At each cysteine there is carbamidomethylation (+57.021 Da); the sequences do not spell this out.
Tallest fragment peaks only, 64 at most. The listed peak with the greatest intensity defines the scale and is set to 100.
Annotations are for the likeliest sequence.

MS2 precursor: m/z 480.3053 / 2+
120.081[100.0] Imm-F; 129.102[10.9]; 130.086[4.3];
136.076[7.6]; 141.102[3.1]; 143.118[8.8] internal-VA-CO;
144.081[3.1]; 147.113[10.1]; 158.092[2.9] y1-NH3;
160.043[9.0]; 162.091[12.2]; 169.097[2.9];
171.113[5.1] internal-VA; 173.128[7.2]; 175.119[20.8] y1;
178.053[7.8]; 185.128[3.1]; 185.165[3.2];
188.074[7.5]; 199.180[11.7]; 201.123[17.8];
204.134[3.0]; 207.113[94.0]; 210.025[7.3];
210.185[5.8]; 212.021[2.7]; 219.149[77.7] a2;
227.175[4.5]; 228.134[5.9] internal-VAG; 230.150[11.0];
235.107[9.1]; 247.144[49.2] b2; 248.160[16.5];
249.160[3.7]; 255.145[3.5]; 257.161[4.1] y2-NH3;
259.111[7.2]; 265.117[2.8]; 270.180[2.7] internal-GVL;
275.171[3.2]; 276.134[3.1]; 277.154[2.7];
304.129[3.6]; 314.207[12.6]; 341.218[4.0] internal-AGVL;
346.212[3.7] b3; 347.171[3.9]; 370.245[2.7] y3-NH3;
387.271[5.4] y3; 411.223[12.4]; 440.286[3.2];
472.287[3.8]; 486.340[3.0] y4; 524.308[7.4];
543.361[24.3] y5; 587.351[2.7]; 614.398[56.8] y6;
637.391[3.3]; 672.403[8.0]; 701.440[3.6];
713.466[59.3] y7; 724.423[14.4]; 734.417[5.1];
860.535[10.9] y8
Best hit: VFVAGVLVR - almost certain
Modifications: none | Calculated mass: 958.5964 Da | Precursor error: -0.4 ppm | Share of listed intensity explained: 54% | Measured neutral mass: 958.596 Da

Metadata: The biological source of the sample is Macrostomum lignano. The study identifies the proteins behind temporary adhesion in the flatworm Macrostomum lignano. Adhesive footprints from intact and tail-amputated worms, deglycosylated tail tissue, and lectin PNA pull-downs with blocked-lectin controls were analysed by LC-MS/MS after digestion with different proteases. Footprint, tail tissue or PNA pull-down proteins reduced (DTT), alkylated (iodoacetamide), digested with trypsin, chymotrypsin, V8, LysC or LysN, ZipTip C18 cleanup; nano-HPLC C18 column coupled to Q Exactive. Sample conditions: strain: DV1; material: adhesive footprints. The protease used was trypsin. Acquisition details: instrument Q Exactive, fragmentation HCD.